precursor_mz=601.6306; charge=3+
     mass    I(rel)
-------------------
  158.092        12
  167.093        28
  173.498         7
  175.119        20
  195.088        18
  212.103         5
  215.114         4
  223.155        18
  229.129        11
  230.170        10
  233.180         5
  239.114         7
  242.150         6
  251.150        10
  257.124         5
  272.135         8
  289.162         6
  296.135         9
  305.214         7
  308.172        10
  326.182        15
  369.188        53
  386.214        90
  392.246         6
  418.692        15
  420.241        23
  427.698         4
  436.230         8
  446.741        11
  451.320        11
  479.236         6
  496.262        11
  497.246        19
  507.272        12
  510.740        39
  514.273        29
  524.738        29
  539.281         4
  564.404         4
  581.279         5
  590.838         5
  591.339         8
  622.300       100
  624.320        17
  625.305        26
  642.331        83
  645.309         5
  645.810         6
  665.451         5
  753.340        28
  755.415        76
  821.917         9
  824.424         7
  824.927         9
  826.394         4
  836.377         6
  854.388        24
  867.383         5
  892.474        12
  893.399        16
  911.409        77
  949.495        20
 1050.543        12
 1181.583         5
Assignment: [+304.2071]-DSDMTGHIQQPGGR
Conf.: secure, 99%
Formula: C67[13C]7H120N22[15N]2O26S | Calculated mass: 1801.8702 Da | Precursor error: -0.1 ppm | Intensity explained: 82% | Precursor neutral mass: 1801.870 Da
Labelled peaks: 622.300 b3, 386.214 y4, 642.331 y6, 911.409 b6, 755.415 y7, 369.188 y4-NH3, 524.738 b7^2, 514.273 y5, 753.340 b4, 167.093 internal GH-CO, 625.305 y6-NH3, 854.388 b5, 420.241 b1, 175.119 y1, 949.495 y9, 497.246 y5-NH3, 195.088 internal GH, 223.155 internal HI-CO, 893.399 b6-H2O, 1050.543 y10, 507.272 b2, 158.092 y1-NH3, 892.474 y8, 446.741 y8^2, 229.129 internal QQ-CO, 251.150 internal HI, 308.172 internal GHI, 296.135 internal TGH, 436.230 internal GHIQ, 272.135 y3-NH3, 305.214 cleaved tag, 242.150 internal IQ, 392.246 a1, 836.377 b5-H2O, 645.810 b9^2 isotope, 289.162 y3, 212.103 internal PGG, 645.309 b9^2, 581.279 b8^2, 257.124 internal QQ, 1181.583 y11, 215.114 y2-NH3, 826.394 a5

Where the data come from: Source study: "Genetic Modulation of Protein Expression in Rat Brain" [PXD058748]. The specimen is from Rattus norvegicus. Recorded for this sample: material: whole brain. Protease used: trypsin. Tandem mass spectra were obtained on Orbitrap Fusion by means of HCD fragmentation.